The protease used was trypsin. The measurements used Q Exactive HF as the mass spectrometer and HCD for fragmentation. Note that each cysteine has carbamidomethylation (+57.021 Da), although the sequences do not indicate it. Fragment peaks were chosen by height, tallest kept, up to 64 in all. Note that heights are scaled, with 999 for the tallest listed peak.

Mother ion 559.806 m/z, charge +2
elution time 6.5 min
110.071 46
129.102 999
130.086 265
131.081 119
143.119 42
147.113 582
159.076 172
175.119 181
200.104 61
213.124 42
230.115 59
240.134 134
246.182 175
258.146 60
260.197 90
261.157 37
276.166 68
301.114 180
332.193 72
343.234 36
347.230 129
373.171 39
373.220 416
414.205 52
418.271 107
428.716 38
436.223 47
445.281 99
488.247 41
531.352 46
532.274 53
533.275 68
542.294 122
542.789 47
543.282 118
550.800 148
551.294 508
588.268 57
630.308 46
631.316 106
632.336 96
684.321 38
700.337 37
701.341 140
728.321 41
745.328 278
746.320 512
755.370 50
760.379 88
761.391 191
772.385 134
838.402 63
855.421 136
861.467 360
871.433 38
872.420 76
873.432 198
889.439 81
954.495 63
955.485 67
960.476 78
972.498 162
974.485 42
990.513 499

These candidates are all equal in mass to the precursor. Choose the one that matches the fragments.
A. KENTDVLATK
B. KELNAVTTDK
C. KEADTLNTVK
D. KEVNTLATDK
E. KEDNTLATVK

(E)
The b and y ions that match come to 8 for A, 5 for B, 9 for C, 5 for D and 14 for E.

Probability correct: 0.99
Peak labels: {"y_1-H2O": 129.102, "y_1": 147.113, "p-NH3 2+": 551.294, "y_9": 990.513, "y_8": 861.467, "y_1-NH3": 130.086, "b_8": 873.432, "y_2": 246.182, "b_9": 972.498, "p-H2O 2+": 550.800, "b_6": 701.341, "b_8-H2O": 855.421, "b_2-H2O": 240.134, "b_7": 772.385, "y_3": 347.230, "y_4": 418.271, "b_9-NH3": 955.485, "b_9-H2O": 954.495, "b_2": 258.146, "b_5": 588.268, "y_5": 531.352, "b_3": 373.171, "b_6-NH3": 684.321}